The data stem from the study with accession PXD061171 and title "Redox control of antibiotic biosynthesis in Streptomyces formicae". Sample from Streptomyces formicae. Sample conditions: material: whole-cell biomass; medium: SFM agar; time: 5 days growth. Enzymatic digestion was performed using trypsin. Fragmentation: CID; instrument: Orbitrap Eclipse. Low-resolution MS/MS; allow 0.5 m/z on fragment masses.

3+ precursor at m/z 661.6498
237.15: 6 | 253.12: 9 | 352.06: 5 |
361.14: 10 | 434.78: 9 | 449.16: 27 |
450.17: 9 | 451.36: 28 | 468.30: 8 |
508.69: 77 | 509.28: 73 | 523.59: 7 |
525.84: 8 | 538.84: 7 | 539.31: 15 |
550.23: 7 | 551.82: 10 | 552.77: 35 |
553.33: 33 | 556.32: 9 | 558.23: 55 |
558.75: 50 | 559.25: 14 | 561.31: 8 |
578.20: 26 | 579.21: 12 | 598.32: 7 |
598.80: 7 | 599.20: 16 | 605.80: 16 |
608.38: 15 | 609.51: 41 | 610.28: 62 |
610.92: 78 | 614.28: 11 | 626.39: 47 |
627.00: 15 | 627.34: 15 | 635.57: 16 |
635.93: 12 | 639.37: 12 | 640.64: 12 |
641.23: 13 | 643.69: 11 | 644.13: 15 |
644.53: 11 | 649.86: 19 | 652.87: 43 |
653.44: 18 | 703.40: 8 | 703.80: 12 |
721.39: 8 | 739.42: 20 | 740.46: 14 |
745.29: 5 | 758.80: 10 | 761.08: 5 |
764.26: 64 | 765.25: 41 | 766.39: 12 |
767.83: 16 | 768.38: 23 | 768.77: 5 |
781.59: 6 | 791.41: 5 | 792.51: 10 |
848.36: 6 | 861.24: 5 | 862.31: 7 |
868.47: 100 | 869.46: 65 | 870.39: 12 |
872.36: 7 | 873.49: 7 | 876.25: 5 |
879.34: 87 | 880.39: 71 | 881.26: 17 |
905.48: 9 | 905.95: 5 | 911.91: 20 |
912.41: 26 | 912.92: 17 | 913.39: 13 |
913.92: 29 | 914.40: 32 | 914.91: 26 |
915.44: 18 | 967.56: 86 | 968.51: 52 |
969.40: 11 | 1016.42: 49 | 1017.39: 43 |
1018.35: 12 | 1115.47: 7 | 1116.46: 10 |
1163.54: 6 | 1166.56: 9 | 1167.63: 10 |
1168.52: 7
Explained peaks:
449.16	y4
578.20	y5 +E
764.26	y6 +W
879.34	y7 +D
1016.42	y8 +H
508.69	y8++
1115.47	y9 +V
558.23	y9++
468.30	b1 +(+304.21)-Y
539.31	b2 +A
626.39	b3 +S
739.42	b4 +I
868.47	b5 +E
967.56	b6 +V
552.77	b7++ +H
610.28	b8++ +D
703.40	b9++ +W
768.38	b10++ +E
848.36	b11++ +C(+57.02)
561.31	y5-NH3
862.31	y7-NH3
608.38	b3-H2O
721.39	b4-H2O
598.32	a3
758.80	y13++ or b10-H2O++
450.17	y4 13C
579.21	y5 13C
765.25	y6 13C
869.46	b5 13C
968.51	b6 13C
Top candidate: (+304.21)-YASIEVHDWEC(+57.02)GGR - secure
Molecular formula: C80[13C]7H128N22[15N]2O27S
Theoretical neutral mass: 1981.9277 Da
Precursor error: -0.1 ppm
Share of listed intensity explained: 47%
Backbone bonds with an ion: 11 of 13
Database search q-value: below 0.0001
Protein: YCII-related domain-containing protein (KY5_0721c, A0A291Q1Z3)
Residues: 168-181
Stretches of unproven order: G12-R14